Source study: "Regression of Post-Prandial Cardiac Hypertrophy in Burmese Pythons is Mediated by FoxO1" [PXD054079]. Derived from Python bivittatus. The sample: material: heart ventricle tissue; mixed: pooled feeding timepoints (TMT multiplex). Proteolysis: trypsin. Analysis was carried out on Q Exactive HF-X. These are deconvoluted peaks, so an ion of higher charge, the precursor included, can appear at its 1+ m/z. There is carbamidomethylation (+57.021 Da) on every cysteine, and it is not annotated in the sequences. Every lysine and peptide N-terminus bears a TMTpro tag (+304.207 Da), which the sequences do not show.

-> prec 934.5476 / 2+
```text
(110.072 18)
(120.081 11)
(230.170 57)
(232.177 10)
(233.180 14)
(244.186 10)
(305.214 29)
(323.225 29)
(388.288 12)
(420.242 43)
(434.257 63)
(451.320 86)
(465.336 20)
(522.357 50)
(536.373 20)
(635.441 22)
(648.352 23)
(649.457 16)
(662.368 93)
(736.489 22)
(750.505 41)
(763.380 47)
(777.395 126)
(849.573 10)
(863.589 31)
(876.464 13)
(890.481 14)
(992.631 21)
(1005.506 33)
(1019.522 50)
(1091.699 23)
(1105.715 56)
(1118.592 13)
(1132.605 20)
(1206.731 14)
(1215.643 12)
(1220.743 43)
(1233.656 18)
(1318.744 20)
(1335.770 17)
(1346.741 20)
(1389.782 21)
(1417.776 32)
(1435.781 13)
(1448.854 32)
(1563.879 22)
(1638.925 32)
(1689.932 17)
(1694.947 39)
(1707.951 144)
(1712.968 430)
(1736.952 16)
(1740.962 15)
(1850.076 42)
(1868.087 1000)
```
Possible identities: unidentified